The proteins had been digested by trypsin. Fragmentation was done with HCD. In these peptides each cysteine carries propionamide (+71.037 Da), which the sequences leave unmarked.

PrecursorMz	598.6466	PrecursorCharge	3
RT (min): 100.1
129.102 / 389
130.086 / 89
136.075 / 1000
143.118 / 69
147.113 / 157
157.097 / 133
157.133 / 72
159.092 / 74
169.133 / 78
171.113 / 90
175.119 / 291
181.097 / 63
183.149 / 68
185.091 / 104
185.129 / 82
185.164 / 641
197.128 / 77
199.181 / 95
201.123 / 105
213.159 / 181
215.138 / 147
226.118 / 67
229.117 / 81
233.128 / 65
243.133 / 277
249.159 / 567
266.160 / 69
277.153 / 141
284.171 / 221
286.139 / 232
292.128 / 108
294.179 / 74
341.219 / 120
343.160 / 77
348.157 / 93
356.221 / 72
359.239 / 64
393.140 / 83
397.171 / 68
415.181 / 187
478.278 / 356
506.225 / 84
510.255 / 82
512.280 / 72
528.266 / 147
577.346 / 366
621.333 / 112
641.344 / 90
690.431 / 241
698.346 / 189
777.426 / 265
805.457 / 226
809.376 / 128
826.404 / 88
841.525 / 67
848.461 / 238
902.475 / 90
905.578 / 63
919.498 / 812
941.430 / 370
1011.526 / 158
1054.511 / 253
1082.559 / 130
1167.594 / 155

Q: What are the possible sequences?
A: VLGDLELIDQGELDHK
Estimated confidence: 0.99

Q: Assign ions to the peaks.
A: a_2 = 185.164; y_1-H2O = 129.102; y_8 = 941.430; y_9 = 1054.511; internal LGD = 286.139; y_2 = 284.171; y_6 = 698.346; internal GDLE = 415.181; b_2 = 213.159; y_1 = 147.113; y_10 = 1167.594; y_7-NH3 = 809.376; y_1-NH3 = 130.086; y_7 = 826.404; y_4 = 512.280; y_2-H2O = 266.160

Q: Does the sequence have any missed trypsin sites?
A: None.

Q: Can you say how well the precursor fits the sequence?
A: Referenced to the computed m/z of 598.6475, the error is -1.5 ppm.

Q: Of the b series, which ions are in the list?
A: b2.

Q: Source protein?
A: Adenylyl-sulfate kinase (PANT1444_LOCUS11731, A0A7S0HQZ9, Phaeocystis antarctica), residues 988 to 1003.